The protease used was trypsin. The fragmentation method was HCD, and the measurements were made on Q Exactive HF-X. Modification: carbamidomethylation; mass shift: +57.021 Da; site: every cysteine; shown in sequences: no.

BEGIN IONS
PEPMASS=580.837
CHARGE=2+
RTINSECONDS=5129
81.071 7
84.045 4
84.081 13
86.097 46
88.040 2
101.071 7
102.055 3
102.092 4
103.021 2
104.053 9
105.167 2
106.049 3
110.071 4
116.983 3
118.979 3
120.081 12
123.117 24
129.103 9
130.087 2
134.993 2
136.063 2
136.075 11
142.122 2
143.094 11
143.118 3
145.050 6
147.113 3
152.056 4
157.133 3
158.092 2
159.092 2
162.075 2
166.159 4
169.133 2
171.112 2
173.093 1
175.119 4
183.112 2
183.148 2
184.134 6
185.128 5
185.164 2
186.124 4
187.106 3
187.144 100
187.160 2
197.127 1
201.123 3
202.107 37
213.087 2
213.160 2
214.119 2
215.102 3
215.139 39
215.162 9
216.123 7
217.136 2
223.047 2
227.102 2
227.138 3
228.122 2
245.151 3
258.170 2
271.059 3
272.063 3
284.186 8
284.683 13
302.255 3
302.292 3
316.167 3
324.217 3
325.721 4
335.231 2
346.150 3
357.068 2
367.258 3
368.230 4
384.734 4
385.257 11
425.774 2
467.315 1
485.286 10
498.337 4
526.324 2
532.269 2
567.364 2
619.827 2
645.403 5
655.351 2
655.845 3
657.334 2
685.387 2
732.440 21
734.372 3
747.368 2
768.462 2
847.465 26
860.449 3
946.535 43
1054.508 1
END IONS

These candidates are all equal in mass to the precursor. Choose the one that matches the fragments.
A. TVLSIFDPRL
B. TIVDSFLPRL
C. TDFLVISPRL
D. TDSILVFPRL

It's B: TIVDSFLPRL. Number of matched b and y ions: 3 for A, 7 for B, 1 for C and 1 for D.

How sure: 99%
Peak identities: 385.257 = y3 | 498.337 = y4 | 645.403 = y5 | 732.440 = y6 | 847.465 = y7 | 946.535 = y8 | 215.139 = b2 | 368.230 = y3-NH3 | 197.127 = b2-H2O | 187.144 = a2 | 185.164 = IV-CO internal | 187.106 = VD-CO internal | 213.160 = IV internal | 215.102 = VD internal | 86.097 = imm. L/I | 88.040 = imm. D | 120.081 = imm. F